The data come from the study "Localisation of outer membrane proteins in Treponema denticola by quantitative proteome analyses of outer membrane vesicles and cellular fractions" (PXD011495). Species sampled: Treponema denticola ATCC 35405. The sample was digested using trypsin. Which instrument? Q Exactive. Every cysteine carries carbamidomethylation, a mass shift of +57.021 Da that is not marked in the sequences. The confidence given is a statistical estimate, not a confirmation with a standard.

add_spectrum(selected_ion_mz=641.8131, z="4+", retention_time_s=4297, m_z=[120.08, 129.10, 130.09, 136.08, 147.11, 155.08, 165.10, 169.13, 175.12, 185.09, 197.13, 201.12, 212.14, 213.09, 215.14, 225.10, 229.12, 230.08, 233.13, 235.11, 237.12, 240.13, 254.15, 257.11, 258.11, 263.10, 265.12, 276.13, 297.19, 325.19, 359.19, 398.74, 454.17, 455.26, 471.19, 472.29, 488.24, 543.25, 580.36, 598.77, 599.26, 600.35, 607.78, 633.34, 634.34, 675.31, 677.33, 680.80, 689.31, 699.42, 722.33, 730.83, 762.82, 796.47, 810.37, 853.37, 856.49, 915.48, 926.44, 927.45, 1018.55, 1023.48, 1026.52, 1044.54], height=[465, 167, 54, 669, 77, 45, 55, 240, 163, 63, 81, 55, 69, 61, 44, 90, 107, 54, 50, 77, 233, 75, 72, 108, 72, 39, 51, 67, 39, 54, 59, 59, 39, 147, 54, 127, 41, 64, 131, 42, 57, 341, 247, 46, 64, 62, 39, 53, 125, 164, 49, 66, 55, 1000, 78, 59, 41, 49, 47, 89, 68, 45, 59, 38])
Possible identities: {"HSDNKIDFQEYM[Oxidation]IMPVGAPSIR": "probable, 90%", "HSDNKIDFQEYMIM[Oxidation]PVGAPSIR": "unlikely, 5%"}
Modifications: oxidation on M12; Formula: C112H174N30O35S2; Share of listed intensity explained: 68%; Measured neutral mass: 2563.223 Da; Order not shown by the fragments: H1-S2, D3-N4, K5-D7, F8-Q9, I13-M14, G17-A18, P19-I21
Marked peaks for the first candidate: 796.47 -> y(8), 136.08 -> imm. Y, 120.08 -> imm. F, 600.35 -> y(6), 607.78 -> b(10)²⁺, 169.13 -> internal PV-CO, 699.42 -> y(7), 175.12 -> y(1), 455.26 -> y(4)-NH3, 472.29 -> y(4), 689.31 -> b(11)²⁺, 229.12 -> internal ID, 225.10 -> b(2), 197.13 -> internal PV, 810.37 -> b(7), 235.11 -> internal DF-CO, 254.15 -> internal PVG, 276.13 -> internal FQ, 543.25 -> b(9)²⁺, 185.09 -> internal PS, 398.74 -> y(8)²⁺, 599.26 -> b(10)-NH3²⁺, 762.82 -> b(12)²⁺, 201.12 -> internal SI, 325.19 -> internal PVGA, 680.80 -> b(11)-NH3²⁺, 926.44 -> y(16)-H2O²⁺, 598.77 -> b(10)-H2O²⁺, 454.17 -> b(4), 263.10 -> internal DF, 677.33 -> b(6)-H2O